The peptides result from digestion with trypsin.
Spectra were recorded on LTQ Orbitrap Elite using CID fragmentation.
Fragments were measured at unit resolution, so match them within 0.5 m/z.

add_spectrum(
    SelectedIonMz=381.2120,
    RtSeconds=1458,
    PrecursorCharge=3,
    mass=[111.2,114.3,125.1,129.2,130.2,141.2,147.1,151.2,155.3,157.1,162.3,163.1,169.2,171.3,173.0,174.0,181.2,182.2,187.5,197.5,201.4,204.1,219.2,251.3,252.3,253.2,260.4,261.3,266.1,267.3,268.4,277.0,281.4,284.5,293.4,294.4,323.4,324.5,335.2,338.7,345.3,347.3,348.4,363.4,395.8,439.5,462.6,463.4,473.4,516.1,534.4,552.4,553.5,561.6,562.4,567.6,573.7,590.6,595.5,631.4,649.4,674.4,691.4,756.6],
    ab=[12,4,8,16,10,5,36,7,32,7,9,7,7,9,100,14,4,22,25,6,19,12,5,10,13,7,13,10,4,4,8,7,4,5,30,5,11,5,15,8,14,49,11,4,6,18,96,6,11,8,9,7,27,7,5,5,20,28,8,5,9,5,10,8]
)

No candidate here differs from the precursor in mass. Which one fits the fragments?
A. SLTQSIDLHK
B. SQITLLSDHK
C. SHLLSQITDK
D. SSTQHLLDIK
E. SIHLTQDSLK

Answer: E
Per candidate, the matched b and y ions number 3 for A, 3 for B, 6 for C, 3 for D and 13 for E.

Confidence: firm, 99%
Annotated peaks: 147.1 [y1] | 260.4 [y2] | 347.3 [y3] | 462.6 [y4] | 590.6 [y5] | 691.4 [y6] | 201.4 [b2] | 277.0 [b5^2] | 463.4 [y4 isotope]